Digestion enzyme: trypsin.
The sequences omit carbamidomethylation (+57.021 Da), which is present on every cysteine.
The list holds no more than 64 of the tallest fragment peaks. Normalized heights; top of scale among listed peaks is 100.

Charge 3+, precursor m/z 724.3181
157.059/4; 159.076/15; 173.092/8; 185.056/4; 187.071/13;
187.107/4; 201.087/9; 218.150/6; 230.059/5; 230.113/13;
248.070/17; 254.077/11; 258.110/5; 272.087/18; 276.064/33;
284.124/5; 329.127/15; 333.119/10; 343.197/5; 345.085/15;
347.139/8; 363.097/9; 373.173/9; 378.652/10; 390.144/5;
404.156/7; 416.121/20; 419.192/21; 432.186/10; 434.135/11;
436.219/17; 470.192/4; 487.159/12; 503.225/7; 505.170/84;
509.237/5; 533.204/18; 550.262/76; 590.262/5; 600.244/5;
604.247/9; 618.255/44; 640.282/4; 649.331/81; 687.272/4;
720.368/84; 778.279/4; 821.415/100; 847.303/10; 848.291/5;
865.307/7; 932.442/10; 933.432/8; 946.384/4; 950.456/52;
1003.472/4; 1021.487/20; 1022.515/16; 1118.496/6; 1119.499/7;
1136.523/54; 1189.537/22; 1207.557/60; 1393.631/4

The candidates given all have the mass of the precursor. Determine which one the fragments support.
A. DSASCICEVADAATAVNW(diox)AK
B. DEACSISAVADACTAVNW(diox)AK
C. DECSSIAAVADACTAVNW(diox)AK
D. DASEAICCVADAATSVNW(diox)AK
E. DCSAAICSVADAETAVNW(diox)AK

Option E. Count of matched b and y ions: 6 for A, 6 for B, 6 for C, 5 for D and 16 for E.

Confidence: probable, 90%
What each peak is:
159.076 internal-SA
173.092 internal-TA
187.071 internal-AD
187.107 internal-SV
201.087 internal-AE
218.150 y2
230.113 internal-SAA
248.070 a2
258.110 internal-ADA
276.064 b2
329.127 internal-CSV-H2O
333.119 internal-NW(diox)
343.197 internal-SAAI
345.085 b3-H2O
347.139 internal-CSV
363.097 b3
373.173 internal-SVAD
390.144 internal-CSAA
404.156 internal-NW(diox)A
416.121 b4-H2O
419.192 y3-NH3
432.186 internal-VNW(diox)
434.135 b4
436.219 y3
487.159 b5-H2O
503.225 internal-AVNW(diox)
505.170 b5
550.262 y4
590.262 a6
600.244 b6-H2O
618.255 b6
649.331 y5
720.368 y6
778.279 b7
821.415 y7
847.303 b8-H2O
932.442 y8-H2O
933.432 y8-NH3
946.384 b9-H2O
950.456 y8
1021.487 y9
1119.499 y10-NH3
1136.523 y10
1189.537 y11-H2O
1207.557 y11